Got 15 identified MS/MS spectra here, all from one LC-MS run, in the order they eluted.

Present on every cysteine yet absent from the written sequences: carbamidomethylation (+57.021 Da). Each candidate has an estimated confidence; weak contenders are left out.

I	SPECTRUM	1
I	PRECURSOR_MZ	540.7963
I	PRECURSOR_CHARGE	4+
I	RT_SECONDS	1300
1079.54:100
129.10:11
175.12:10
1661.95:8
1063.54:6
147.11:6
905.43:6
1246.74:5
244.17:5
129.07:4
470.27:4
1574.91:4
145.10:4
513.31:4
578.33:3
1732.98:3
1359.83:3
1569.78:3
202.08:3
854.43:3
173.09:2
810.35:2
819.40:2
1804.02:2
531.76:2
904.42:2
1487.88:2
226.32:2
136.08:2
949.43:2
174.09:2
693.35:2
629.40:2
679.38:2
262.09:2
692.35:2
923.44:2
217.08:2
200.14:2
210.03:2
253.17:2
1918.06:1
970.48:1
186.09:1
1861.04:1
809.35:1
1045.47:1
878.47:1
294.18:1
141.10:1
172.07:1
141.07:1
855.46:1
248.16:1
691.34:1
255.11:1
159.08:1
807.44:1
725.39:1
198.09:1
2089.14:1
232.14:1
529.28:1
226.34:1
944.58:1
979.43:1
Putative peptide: AGGGGGAASSQLSSKPRPKPPPR
Confidence in the match: confident
Peak labels: 129.07 -> b2, 175.12 -> y1, 186.09 -> b3, 578.33 -> y16(3+), 944.58 -> y8, 1246.74 -> y11, 1359.83 -> y12, 1487.88 -> y13, 1574.91 -> y14, 1661.95 -> y15, 1732.98 -> y16, 1804.02 -> y17, 1861.04 -> y18, 1918.06 -> y19, 2089.14 -> y22

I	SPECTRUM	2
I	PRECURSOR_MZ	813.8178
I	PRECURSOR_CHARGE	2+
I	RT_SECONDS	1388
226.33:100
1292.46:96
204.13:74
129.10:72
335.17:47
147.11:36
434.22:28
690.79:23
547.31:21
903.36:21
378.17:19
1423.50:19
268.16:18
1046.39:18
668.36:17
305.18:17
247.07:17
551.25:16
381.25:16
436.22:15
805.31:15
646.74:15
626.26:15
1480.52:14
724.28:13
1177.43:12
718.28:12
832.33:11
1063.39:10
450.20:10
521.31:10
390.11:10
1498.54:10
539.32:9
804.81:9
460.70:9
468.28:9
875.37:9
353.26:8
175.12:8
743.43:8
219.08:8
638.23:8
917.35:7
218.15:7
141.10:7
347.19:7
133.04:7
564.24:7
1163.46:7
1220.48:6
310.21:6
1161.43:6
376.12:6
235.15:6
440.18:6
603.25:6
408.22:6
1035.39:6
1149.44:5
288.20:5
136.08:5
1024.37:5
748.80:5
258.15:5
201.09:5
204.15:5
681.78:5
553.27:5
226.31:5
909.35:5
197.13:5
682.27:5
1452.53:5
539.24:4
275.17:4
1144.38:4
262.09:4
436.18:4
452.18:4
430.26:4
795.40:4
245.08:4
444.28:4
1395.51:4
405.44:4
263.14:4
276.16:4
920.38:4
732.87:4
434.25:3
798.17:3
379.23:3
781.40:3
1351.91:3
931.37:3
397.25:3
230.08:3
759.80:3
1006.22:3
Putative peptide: MDEARDNACNDMGK
Confidence in the match: confident
Peak labels: 129.10 -> y1-18, 133.04 -> Imm-C(cam), 147.11 -> y1, 201.09 -> int(EA), 204.13 -> y2, 219.08 -> a2, 230.08 -> int(DN), 245.08 -> int(DE), 247.07 -> b2, 335.17 -> y3, 376.12 -> b3, 390.11 -> int(CND), 450.20 -> y4, 452.18 -> b8(2+), 564.24 -> y5, 603.25 -> b5, 626.26 -> y11(2+), 638.23 -> b11-17(2+), 646.74 -> b11(2+), 681.78 -> y12-18(2+), 682.27 -> y12-17(2+), 690.79 -> y12(2+), 718.28 -> b6, 724.28 -> y6, 804.81 -> precursor-18(2+), 805.31 -> precursor-17(2+), 832.33 -> b7, 875.37 -> a8, 903.36 -> b8, 909.35 -> y8, 1024.37 -> y9, 1035.39 -> a9, 1063.39 -> b9, 1149.44 -> a10, 1163.46 -> y10-17, 1177.43 -> b10, 1292.46 -> b11, 1395.51 -> a12, 1423.50 -> b12, 1452.53 -> a13, 1480.52 -> b13

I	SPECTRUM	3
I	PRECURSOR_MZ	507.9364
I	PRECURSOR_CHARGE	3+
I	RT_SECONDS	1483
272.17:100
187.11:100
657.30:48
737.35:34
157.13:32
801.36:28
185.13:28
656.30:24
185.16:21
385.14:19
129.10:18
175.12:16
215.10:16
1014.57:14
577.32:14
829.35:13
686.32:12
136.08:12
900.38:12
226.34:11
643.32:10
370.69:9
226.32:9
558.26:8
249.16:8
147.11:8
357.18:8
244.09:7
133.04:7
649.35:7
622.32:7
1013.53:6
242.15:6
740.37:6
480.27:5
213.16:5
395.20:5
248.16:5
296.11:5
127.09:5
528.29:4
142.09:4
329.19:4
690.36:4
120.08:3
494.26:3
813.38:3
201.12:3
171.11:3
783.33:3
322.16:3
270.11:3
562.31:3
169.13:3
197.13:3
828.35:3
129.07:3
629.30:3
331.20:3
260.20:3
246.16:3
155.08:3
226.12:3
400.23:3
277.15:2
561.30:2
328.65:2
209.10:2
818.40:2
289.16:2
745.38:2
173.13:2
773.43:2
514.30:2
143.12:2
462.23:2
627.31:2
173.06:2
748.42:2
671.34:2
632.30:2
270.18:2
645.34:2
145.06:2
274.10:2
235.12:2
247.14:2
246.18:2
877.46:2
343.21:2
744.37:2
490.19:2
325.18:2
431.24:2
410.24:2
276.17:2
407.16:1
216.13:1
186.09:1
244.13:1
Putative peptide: SKANLMEVSADKTK
Confidence in the match: probable
Peak labels: 129.10 -> y1-18, 147.11 -> y1, 216.13 -> b2, 248.16 -> y2, 325.18 -> y6(2+), 514.30 -> b5, 561.30 -> y10(2+), 645.34 -> b6, 649.35 -> y6, 748.42 -> y7, 877.46 -> y8

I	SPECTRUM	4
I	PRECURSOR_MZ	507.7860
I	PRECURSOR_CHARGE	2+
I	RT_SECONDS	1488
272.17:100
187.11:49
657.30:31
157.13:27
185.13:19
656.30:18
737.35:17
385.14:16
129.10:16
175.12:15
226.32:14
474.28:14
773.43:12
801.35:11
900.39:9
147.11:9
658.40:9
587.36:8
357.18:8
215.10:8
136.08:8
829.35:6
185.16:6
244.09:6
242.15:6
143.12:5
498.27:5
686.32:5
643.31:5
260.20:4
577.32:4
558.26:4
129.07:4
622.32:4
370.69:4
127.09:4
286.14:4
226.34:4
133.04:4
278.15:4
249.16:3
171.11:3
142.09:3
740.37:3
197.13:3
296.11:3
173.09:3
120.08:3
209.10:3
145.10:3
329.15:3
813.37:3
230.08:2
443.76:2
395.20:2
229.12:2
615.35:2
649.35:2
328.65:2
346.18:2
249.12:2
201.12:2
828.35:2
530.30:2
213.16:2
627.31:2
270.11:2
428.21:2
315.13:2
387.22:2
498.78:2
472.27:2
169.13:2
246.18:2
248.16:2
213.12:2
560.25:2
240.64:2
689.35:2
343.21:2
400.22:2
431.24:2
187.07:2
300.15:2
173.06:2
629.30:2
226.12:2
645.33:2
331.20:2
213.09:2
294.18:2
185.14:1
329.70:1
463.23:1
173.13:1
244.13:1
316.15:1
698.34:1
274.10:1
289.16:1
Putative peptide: AGLDAIGNRK
Confidence in the match: probable
Peak labels: 129.07 -> b2, 129.10 -> y1-18, 147.11 -> y1, 242.15 -> b3, 294.18 -> y5(2+), 329.70 -> y6(2+), 357.18 -> b4, 387.22 -> y7(2+), 428.21 -> b5, 443.76 -> y8(2+), 472.27 -> y9(2+), 474.28 -> y4, 498.78 -> precursor-18(2+), 587.36 -> y5, 658.40 -> y6, 773.43 -> y7

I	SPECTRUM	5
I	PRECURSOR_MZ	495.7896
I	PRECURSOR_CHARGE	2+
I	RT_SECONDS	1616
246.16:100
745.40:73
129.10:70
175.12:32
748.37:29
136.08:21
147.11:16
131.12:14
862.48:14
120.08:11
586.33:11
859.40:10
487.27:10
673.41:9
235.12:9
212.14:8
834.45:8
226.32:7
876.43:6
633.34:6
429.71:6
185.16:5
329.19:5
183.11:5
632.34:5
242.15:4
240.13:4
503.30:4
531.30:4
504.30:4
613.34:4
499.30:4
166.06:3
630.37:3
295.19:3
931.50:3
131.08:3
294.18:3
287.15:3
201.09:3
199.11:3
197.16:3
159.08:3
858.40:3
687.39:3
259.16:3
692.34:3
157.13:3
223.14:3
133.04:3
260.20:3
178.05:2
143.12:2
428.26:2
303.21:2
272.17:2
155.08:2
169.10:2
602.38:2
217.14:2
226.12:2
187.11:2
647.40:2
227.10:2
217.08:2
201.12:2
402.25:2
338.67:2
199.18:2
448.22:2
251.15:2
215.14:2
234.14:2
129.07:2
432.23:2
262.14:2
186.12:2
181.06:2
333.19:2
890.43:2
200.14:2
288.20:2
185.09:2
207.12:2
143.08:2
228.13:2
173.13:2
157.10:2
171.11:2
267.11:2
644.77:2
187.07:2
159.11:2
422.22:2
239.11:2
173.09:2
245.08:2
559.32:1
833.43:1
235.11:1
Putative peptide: KLYSAVPGR
Confidence in the match: probable
Peak labels: 136.08 -> Imm-Y, 175.12 -> y1, 329.19 -> y3, 428.26 -> y4, 499.30 -> y5, 586.33 -> y6, 862.48 -> y8

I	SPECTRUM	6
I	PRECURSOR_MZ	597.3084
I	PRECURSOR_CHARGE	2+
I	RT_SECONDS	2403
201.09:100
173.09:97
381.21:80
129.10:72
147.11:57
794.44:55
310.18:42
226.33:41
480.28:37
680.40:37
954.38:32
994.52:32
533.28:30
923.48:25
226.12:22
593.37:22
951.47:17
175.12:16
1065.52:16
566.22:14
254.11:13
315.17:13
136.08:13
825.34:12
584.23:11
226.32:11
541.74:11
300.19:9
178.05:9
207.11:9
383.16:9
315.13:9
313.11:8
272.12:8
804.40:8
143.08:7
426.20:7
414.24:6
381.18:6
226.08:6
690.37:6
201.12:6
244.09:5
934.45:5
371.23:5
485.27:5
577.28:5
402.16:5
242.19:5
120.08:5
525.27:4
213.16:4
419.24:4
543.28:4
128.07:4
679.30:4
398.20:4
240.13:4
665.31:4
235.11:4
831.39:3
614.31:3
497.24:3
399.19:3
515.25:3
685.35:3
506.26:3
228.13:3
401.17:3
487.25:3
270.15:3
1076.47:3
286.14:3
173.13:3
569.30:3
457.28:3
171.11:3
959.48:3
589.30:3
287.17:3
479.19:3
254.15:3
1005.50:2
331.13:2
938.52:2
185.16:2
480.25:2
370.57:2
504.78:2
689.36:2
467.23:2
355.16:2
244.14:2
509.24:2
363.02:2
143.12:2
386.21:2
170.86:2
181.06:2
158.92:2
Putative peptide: KNFNICLER
Confidence in the match: probable
Peak labels: 120.08 -> Imm-F, 175.12 -> y1, 226.12 -> b2-17, 577.28 -> y4, 690.37 -> y5, 804.40 -> y6, 934.45 -> y7-17, 951.47 -> y7, 1065.52 -> y8
Likely also present: LKECMDMLR [z=2] - 242.19 -> b2, 371.23 -> b3, 419.24 -> y3, 665.31 -> y5, 825.34 -> y6, 954.38 -> y7

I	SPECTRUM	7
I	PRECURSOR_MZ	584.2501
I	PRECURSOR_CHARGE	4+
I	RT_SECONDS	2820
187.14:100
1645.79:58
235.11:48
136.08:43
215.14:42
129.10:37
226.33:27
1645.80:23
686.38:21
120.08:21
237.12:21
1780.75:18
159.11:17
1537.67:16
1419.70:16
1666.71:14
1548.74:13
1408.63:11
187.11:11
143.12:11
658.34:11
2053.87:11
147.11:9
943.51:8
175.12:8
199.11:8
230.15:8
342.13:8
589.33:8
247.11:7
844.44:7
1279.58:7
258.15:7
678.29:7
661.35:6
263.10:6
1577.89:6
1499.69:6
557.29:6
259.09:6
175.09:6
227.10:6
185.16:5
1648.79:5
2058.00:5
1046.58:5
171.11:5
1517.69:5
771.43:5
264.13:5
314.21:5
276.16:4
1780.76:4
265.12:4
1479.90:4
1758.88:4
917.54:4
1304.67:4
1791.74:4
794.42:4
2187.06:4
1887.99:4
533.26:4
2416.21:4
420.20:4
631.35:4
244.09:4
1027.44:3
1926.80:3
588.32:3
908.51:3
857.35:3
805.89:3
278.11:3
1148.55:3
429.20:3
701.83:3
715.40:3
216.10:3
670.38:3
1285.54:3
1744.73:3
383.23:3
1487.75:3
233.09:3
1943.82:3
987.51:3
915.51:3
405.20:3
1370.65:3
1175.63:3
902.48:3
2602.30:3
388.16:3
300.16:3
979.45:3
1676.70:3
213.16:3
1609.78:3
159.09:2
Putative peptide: DFQYNEEEMRADKEEMNR
Confidence in the match: confident
Peak labels: 120.08 -> Imm-F, 136.08 -> Imm-Y, 175.12 -> y1, 235.11 -> a2, 263.10 -> b2, 420.20 -> y3, 678.29 -> y5, 1027.44 -> y16-18(2+), 1148.55 -> y9, 1279.58 -> y10, 1408.63 -> y11, 1537.67 -> y12, 1666.71 -> y13, 1780.76 -> y14, 1926.80 -> y15-17, 1943.82 -> y15, 2053.87 -> y16-18

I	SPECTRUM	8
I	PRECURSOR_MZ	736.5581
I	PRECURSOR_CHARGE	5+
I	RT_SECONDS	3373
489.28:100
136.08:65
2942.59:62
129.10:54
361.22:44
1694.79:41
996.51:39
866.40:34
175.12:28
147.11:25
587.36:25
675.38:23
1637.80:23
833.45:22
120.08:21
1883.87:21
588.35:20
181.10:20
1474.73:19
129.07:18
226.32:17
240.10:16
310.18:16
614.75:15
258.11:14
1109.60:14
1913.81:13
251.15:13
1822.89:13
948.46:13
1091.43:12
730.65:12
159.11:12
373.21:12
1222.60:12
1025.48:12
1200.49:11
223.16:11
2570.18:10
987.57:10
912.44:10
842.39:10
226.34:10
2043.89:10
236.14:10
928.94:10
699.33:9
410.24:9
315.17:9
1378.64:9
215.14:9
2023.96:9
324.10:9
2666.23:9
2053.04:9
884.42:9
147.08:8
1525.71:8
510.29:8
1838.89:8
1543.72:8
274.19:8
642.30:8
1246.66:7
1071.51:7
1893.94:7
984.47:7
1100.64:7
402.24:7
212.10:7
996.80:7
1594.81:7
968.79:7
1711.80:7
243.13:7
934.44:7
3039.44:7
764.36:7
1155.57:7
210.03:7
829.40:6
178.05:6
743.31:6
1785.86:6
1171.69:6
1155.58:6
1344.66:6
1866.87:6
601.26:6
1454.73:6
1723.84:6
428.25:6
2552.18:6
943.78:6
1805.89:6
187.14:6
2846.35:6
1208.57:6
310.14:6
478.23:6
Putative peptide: EQMEKDIQEHKFIEAGQYNNHLYGTSVQSVR
Confidence in the match: confident
Peak labels: 120.08 -> Imm-F, 129.07 -> int(AG), 136.08 -> Imm-Y, 175.12 -> y1, 215.14 -> int(IE-28), 223.16 -> int(HL-28), 236.14 -> y4-18(2+), 240.10 -> b2-18, 243.13 -> int(IE), 251.15 -> int(HL), 258.11 -> b2, 274.19 -> y2, 315.17 -> int(SVQ), 361.22 -> y3, 489.28 -> y4, 588.35 -> y5, 675.38 -> y6, 743.31 -> b6-18, 833.45 -> y8, 884.42 -> b14-18(2+), 928.94 -> b15(2+), 948.46 -> b16-18(2+), 996.51 -> y9, 1109.60 -> y10, 1246.66 -> y11, 1378.64 -> b11-18, 1474.73 -> y13, 1525.71 -> b12-18, 1543.72 -> b12, 1637.80 -> y14, 1694.79 -> b29-17(2+), 1785.86 -> b14, 1822.89 -> y16, 1838.89 -> b15-18, 1893.94 -> y17, 2023.96 -> b17-18, 2552.18 -> b21-18, 2570.18 -> b21, 2666.23 -> b22-17, 2846.35 -> b23

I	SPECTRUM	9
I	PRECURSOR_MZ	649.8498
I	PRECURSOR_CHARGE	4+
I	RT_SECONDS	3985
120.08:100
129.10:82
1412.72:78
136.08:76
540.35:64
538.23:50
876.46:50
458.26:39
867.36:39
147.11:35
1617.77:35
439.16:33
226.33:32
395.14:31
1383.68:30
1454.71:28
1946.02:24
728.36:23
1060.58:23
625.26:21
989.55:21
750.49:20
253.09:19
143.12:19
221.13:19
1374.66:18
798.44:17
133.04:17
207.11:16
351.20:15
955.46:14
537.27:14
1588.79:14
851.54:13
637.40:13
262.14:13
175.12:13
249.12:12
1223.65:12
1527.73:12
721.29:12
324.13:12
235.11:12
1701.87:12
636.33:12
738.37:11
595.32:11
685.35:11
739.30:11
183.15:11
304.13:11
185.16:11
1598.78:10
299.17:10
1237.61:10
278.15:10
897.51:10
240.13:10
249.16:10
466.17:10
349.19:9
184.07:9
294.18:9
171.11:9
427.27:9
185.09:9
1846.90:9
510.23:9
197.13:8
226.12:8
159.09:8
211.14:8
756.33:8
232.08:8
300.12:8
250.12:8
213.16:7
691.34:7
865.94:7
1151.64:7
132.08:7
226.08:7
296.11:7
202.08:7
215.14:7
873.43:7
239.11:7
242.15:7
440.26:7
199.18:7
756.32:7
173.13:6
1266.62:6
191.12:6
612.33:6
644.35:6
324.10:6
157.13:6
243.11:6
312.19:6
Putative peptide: KQGLLPLTFADPSDYNKIHPVDK
Confidence in the match: confident
Peak labels: 120.08 -> b2-18(2+), 129.10 -> y1-18, 136.08 -> Imm-Y, 147.11 -> y1, 240.13 -> b2-17, 262.14 -> y2, 294.18 -> int(PLT-18), 299.17 -> int(QGL), 300.12 -> int(DPS), 312.19 -> int(PLT), 427.27 -> b4, 458.26 -> y4, 540.35 -> b5, 595.32 -> y5, 637.40 -> b6, 750.49 -> b7, 851.54 -> b8, 873.43 -> y15(2+), 1412.72 -> y12, 1527.73 -> y13, 1598.78 -> y14, 1846.90 -> y16
Likely also present: DHADVSNQLYACYAIGKDVQAMK [z=4] - 253.09 -> b2, 278.15 -> y2, 324.13 -> b3, 349.19 -> y3, 439.16 -> b4, 538.23 -> b5, 625.26 -> b6, 691.34 -> y6, 739.30 -> b7, 867.36 -> b8, 876.46 -> y8, 989.55 -> y9, 1060.58 -> y10, 1223.65 -> y11, 1383.68 -> y12, 1454.71 -> y13, 1617.77 -> y14

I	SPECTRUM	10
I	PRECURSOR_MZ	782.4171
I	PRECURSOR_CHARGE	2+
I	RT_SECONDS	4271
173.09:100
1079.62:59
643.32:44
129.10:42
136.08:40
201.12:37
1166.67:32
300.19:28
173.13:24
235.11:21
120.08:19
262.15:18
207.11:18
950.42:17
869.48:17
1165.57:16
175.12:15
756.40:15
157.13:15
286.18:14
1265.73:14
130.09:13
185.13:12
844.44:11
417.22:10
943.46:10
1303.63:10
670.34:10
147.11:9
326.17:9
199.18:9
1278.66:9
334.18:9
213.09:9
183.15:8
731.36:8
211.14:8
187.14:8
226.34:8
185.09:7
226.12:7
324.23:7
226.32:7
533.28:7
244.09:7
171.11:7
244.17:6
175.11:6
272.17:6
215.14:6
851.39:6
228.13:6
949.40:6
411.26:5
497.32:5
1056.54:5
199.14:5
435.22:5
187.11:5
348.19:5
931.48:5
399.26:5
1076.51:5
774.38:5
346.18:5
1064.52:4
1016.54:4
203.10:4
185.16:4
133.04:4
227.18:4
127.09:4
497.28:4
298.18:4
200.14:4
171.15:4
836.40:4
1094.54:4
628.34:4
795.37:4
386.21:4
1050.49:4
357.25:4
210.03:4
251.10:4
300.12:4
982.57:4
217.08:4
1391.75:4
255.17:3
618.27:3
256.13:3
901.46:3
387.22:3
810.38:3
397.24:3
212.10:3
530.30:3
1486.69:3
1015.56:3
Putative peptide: ALYSLGSKEDTILGP
Confidence in the match: confident
Peak labels: 136.08 -> Imm-Y, 157.13 -> a2, 173.09 -> y2, 185.13 -> b2, 286.18 -> y3, 348.19 -> b3, 399.26 -> y4, 417.22 -> b4-18, 435.22 -> b4, 530.30 -> b5-18, 1064.52 -> b10, 1165.57 -> b11, 1278.66 -> b12, 1391.75 -> b13
Likely also present: SIVVSPILIPENQR [z=2] - 175.12 -> y1, 201.12 -> b2, 300.19 -> b3, 643.32 -> y5, 756.40 -> y6, 869.48 -> y7, 982.57 -> y8, 1079.62 -> y9, 1265.73 -> y11

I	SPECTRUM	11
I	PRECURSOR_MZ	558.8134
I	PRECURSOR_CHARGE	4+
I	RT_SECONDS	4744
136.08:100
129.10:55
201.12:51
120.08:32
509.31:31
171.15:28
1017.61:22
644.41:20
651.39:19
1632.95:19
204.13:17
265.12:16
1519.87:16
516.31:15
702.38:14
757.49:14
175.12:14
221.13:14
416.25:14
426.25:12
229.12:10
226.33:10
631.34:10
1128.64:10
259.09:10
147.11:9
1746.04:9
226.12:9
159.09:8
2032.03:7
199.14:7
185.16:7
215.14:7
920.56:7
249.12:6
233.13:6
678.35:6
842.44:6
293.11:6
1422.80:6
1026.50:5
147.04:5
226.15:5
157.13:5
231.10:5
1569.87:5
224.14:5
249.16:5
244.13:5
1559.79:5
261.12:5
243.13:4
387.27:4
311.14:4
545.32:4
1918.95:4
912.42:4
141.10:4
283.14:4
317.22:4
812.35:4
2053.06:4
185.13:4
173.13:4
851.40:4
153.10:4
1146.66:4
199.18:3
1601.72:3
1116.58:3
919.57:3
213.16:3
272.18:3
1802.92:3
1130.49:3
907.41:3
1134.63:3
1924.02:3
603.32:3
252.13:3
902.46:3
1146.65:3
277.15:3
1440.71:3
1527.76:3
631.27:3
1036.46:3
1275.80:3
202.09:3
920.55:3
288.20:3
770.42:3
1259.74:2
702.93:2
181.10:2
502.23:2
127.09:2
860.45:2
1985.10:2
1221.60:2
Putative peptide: DIEEIIDELRAGKVPKPGPR
Confidence in the match: confident
Peak labels: 175.12 -> y1, 201.12 -> a2, 229.12 -> b2, 426.25 -> y4, 651.39 -> y6, 702.93 -> y13(2+), 1275.80 -> y12, 1519.87 -> y14, 1632.95 -> y15, 1746.04 -> y16
Likely also present: YEEDKFYLEPYLKEVIR [z=4] - 288.20 -> y2, 293.11 -> b2, 387.27 -> y3, 516.31 -> y4, 644.41 -> y5, 757.49 -> y6, 812.35 -> b6, 920.56 -> y7, 1017.61 -> y8, 1146.65 -> y9, 1259.74 -> y10, 1422.80 -> y11, 1569.87 -> y12

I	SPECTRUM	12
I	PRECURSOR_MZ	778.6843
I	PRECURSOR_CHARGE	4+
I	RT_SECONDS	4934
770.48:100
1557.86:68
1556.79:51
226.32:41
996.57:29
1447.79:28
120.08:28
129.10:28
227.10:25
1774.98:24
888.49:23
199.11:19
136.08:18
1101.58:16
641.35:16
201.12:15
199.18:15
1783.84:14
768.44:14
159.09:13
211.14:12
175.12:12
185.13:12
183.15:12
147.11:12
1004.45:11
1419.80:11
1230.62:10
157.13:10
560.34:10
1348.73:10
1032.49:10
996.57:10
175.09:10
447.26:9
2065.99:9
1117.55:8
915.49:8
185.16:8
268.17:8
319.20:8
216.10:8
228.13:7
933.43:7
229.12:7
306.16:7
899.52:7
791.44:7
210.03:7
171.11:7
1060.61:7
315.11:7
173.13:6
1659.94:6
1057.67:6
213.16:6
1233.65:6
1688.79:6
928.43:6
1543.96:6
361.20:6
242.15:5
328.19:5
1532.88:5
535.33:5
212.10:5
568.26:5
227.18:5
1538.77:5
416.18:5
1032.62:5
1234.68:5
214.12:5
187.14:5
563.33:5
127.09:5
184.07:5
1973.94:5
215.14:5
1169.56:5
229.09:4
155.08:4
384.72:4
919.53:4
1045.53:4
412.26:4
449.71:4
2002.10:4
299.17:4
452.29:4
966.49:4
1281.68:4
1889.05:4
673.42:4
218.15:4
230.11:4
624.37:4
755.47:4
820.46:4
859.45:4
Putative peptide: IAIQHLDKISDNVLVDINNPEPLIQTAK
Confidence in the match: confident
Peak labels: 129.10 -> y1-18, 147.11 -> y1, 157.13 -> a2, 185.13 -> b2, 201.12 -> y2-17, 218.15 -> y2, 319.20 -> y3, 328.19 -> int(LVD), 416.18 -> int(SDNV), 447.26 -> y4, 452.29 -> int(PLIQ), 560.34 -> y5, 563.33 -> b5, 624.37 -> int(PLIQTA), 673.42 -> y6, 770.48 -> y7, 791.44 -> b7, 899.52 -> y8, 919.53 -> b8, 996.57 -> y9, 1032.62 -> b9, 1234.68 -> b11, 1348.73 -> b12, 1419.80 -> a13, 1447.79 -> b13, 1659.94 -> b15, 1774.98 -> b16, 2002.10 -> b18

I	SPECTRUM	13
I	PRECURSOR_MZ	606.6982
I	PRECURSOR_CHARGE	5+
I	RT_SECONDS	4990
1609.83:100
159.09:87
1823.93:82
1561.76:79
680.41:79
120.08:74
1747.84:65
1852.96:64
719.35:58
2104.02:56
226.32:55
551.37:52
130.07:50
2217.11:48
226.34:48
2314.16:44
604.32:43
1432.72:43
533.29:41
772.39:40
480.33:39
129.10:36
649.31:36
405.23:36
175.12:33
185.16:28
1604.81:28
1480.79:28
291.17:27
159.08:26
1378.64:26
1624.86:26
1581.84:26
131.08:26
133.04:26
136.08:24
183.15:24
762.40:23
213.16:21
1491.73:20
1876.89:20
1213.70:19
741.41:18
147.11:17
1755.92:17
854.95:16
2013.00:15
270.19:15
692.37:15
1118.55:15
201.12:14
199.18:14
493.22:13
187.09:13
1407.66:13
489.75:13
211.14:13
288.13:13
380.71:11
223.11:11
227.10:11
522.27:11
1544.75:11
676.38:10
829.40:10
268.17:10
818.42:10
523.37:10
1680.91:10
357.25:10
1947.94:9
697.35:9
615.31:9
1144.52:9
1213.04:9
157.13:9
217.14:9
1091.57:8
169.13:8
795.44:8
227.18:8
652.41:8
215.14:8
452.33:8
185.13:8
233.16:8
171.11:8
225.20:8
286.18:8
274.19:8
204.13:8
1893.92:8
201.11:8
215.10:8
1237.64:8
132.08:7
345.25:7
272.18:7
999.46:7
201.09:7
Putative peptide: GTFVHSTWTCPMEVLRDHLLGVSDSGK
Confidence in the match: probable
Peak labels: 120.08 -> Imm-F, 129.10 -> y1-18, 131.08 -> a2, 133.04 -> Imm-C(cam), 147.11 -> y1, 159.08 -> b2, 159.09 -> Imm-W, 204.13 -> y2, 288.13 -> b3-18, 291.17 -> y3, 493.22 -> y5, 649.31 -> y7, 762.40 -> y8, 999.46 -> b9-18, 1624.86 -> y15, 1755.92 -> y16, 1852.96 -> y17, 2013.00 -> y18
Likely also present: RIPLAEWESRIEEVDAQMVR [z=4] - 175.12 -> y1, 270.19 -> b2, 274.19 -> y2, 405.23 -> y3, 480.33 -> b4, 533.29 -> y4, 551.37 -> b5, 604.32 -> y5, 680.41 -> b6, 719.35 -> y6, 818.42 -> y7, 1432.72 -> y12, 1480.79 -> b12, 1561.76 -> y13, 1609.83 -> b13, 1747.84 -> y14, 1823.93 -> b15, 1876.89 -> y15, 1947.94 -> y16

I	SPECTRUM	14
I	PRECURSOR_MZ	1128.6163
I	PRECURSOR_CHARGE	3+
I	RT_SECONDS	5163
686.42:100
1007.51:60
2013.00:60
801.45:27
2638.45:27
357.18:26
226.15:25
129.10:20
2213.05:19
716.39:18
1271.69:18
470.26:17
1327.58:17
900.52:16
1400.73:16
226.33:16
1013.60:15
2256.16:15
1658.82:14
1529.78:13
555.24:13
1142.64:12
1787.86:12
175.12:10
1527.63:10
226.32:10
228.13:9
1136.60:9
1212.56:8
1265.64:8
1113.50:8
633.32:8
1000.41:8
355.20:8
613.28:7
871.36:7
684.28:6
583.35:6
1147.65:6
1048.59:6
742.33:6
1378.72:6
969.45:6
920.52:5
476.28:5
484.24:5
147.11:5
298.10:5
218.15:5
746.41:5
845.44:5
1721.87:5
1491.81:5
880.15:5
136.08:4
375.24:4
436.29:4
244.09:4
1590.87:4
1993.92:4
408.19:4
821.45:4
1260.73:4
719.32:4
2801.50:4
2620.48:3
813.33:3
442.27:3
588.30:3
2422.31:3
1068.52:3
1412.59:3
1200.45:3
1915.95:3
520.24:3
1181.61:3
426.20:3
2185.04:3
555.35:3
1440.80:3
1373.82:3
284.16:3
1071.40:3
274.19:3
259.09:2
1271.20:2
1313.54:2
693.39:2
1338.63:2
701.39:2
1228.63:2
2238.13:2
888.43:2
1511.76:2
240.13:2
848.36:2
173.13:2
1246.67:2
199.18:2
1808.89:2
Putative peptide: LNEILYPPLKQEQVQVLIEKYEPNSSLAK
Confidence in the match: confident
Peak labels: 129.10 -> y1-18, 136.08 -> Imm-Y, 147.11 -> y1, 218.15 -> y2, 228.13 -> b2, 357.18 -> b3, 436.29 -> int(PPLK), 442.27 -> a4, 470.26 -> b4, 555.35 -> a5, 583.35 -> b5, 633.32 -> y11(2+), 693.39 -> int(PPLKQE), 716.39 -> y7, 746.41 -> b6, 845.44 -> y8, 1136.60 -> y10, 1265.64 -> y11, 1271.20 -> y22(2+), 1378.72 -> y12, 1491.81 -> y13, 1590.87 -> y14, 2638.45 -> y23, 2801.50 -> y24

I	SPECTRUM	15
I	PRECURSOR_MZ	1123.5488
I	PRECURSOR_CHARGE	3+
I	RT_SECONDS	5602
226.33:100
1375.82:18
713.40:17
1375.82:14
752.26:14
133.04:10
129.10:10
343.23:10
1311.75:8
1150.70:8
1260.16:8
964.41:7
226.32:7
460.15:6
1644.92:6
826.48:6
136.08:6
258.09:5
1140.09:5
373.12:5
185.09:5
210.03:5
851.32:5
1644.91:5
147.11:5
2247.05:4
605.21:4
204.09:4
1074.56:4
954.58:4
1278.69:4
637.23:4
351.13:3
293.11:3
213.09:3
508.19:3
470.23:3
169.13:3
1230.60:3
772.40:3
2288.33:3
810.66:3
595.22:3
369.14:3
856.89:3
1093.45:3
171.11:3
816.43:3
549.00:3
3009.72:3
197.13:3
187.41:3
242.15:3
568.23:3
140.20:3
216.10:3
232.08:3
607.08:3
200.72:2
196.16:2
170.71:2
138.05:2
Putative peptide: DPCSYEVLQASDIMDGPDPGAPVKLPCLPVK
Confidence in the match: probable
Peak labels: 129.10 -> y1-18, 133.04 -> Imm-C(cam), 136.08 -> Imm-Y, 147.11 -> y1, 185.09 -> a2, 213.09 -> b2, 343.23 -> y3, 373.12 -> b3, 460.15 -> b4, 508.19 -> int(PCSY), 605.21 -> b5-18, 637.23 -> int(PCSYE), 713.40 -> y6, 752.26 -> b6, 826.48 -> y7, 851.32 -> b7, 954.58 -> y8, 964.41 -> b8, 1150.70 -> y10, 1375.82 -> y13, 1644.92 -> y16

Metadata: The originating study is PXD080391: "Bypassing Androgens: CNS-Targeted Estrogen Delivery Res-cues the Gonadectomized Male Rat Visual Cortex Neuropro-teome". Species of origin: Rattus norvegicus. Enzyme used for proteolysis: trypsin. MS/MS acquired on Orbitrap Exploris 480.